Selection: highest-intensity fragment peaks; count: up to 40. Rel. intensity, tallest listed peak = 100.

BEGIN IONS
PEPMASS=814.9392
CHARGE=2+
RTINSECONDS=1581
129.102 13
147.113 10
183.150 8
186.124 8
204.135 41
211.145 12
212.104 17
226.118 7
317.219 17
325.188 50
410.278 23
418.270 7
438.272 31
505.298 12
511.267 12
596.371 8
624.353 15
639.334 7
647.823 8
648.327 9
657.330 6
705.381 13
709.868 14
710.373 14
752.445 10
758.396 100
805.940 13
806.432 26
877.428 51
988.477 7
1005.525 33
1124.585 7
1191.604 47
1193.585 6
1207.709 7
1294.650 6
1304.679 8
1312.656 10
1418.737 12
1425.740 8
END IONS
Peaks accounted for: {"147.113": "y1", "204.135": "y2", "317.219": "y3", "418.270": "y4", "505.298": "y5", "705.381": "y7", "877.428": "y9", "1005.525": "y10", "1191.604": "y11", "1304.679": "y12", "1418.737": "y13", "709.868": "y13++", "758.396": "y14++", "211.145": "b2", "325.188": "b3", "438.272": "b4", "624.353": "b5", "752.445": "b6", "1124.585": "b10", "1312.656": "b12", "1425.740": "b13", "129.102": "y1-H2O", "186.124": "y2-H2O", "1294.650": "b12-H2O", "647.823": "b12-H2O++", "183.150": "a2", "410.278": "a4", "805.940": "precursor-H2O++", "806.432": "precursor-NH3++", "212.104": "int(PN)", "511.267": "int(PNIW)", "648.327": "b12-H2O++ 13C", "710.373": "y13++ 13C"}
Peptide call: IPNIWKGDAESTIGK
Confidence in the match: confident
Modifications: none | Formula: C73H117N19O23 | Theoretical neutral mass: 1627.8570 Da | Error: +4.2 ppm | Cleavages seen: 12 of 14 | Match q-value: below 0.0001 | Protein match: Elongation factor 2 (fusA, Q6LXI2) | Organism: Methanococcus maripaludis | Observed mass: 1627.864 Da | Residues whose order the peaks leave open: G7-D8, A9-E10

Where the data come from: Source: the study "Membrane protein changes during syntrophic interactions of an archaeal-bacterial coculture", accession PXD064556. Organisms in this study: Nitratidesulfovibrio vulgaris str. Hildenborough and Methanococcus maripaludis S2. Sample details: treatment: monoculture; material: whole cells; medium: CCMA medium, anaerobic, 37 °C; time: stationary phase. Digestion was done with trypsin. The instrument in this experiment was Orbitrap Exploris 480; ions were fragmented by HCD.